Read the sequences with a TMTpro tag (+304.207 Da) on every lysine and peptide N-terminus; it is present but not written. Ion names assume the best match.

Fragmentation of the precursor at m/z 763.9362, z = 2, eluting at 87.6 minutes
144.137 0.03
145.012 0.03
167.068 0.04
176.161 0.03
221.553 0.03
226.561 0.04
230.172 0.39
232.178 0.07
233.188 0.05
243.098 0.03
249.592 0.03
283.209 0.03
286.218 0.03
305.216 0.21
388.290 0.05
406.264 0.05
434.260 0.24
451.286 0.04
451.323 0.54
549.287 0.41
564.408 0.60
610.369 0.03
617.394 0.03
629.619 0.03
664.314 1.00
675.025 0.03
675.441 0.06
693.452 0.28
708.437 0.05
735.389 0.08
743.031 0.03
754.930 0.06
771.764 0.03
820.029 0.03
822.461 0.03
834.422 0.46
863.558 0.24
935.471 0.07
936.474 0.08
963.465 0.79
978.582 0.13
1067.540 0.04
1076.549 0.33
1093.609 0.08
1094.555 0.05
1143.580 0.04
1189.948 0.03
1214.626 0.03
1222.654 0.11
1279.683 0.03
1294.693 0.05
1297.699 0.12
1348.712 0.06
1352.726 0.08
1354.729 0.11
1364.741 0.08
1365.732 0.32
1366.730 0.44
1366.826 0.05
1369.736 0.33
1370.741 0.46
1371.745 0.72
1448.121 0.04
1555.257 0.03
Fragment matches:
* 305.216 = whole tag
* 406.264 = a1
* 434.260 = b1
* 451.323 = y1
* 549.287 = b2
* 564.408 = y2
* 664.314 = b3
* 675.441 = y3-H2O
* 693.452 = y3
* 754.930 = p-H2O++
* 834.422 = b5
* 863.558 = y5
* 935.471 = a6
* 936.474 = a6 M+1
* 963.465 = b6
* 978.582 = y6
* 1076.549 = b7
* 1093.609 = y7
First choice: EDDVAELK [firm, 99%]
Modifications: only the fixed ones
Theoretical neutral mass: 1525.8485 Da
Error: +6.1 ppm
Matched intensity: 56%
Bonds covered: 6 of 7
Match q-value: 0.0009
Observed mass: 1525.858 Da
Stretches of unproven order: V4-A5

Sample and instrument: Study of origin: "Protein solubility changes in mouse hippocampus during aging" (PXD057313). The biological source of the sample is Mus musculus. Recorded for this sample: run type: fraction series; material: hippocampus; fraction: 20. Proteins were digested with trypsin. MS2 spectra: HCD, acquired on Orbitrap Exploris 480.